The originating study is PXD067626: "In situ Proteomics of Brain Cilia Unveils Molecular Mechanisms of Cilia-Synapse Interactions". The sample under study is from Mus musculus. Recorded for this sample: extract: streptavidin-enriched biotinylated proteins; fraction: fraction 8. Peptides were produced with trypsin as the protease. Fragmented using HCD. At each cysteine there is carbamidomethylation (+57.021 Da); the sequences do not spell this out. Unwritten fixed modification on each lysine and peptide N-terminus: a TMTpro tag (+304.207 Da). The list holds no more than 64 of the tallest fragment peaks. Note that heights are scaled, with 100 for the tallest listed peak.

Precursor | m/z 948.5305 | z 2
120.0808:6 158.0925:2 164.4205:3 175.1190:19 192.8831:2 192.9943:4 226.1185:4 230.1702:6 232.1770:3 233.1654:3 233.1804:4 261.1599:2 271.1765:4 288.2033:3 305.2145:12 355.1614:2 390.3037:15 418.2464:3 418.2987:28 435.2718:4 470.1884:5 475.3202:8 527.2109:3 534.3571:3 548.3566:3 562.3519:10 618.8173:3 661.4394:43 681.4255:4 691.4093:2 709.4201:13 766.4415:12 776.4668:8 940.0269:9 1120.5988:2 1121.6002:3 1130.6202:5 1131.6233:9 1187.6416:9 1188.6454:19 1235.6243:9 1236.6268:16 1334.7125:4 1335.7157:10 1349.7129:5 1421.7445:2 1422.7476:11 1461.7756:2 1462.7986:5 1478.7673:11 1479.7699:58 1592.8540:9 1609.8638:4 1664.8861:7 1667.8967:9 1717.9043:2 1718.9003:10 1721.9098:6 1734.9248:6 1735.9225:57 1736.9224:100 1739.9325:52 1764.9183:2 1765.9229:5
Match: IGSFGPQEDLLFLR
ID confidence: 99%
PTMs: only the fixed ones | Formula: C82[13C]7H139N19[15N]2O24 | Monoisotopic mass: 1895.0477 Da | Error: -0.7 ppm | Intensity explained: 37% | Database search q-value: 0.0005 | Taxon: Mus musculus | Observed mass: 1895.046 Da | Order taken from the database: P6-E8
Ions assigned:
120.0808 6 Imm-F
158.0925 2 y1-17
164.4205 3 ?
175.1190 19 y1
192.8831 2 ?
192.9943 4 ?
226.1185 4 ?
230.1702 6 ?
232.1770 3 ?
233.1654 3 ?
233.1804 4 ?
261.1599 2 ?
271.1765 4 y2-17
288.2033 3 y2
305.2145 12 tag ion
355.1614 2 internal PQE
390.3037 15 a1
418.2464 3 y3-17
418.2987 28 b1
435.2718 4 y3
470.1884 5 internal PQED
475.3202 8 b2
527.2109 3 ?
534.3571 3 a3
548.3566 3 y4
562.3519 10 b3
618.8173 3 ?
661.4394 43 y5
681.4255 4 a4
691.4093 2 b4-18
709.4201 13 b4
766.4415 12 b5
776.4668 8 y6
940.0269 9 p-17^2+
1120.5988 2 b8
1121.6002 3 b8 isotope
1130.6202 5 y9
1131.6233 9 ?
1187.6416 9 y10
1188.6454 19 ?
1235.6243 9 b9
1236.6268 16 ?
1334.7125 4 y11
1335.7157 10 ?
1349.7129 5 ?
1421.7445 2 y12
1422.7476 11 ?
1461.7756 2 ?
1462.7986 5 ?
1478.7673 11 y13
1479.7699 58 ?
1592.8540 9 ?
1609.8638 4 ?
1664.8861 7 ?
1667.8967 9 ?
1717.9043 2 ?
1718.9003 10 ?
1721.9098 6 ?
1734.9248 6 ?
1735.9225 57 ?
1736.9224 100 ?
1739.9325 52 ?
1764.9183 2 ?
1765.9229 5 ?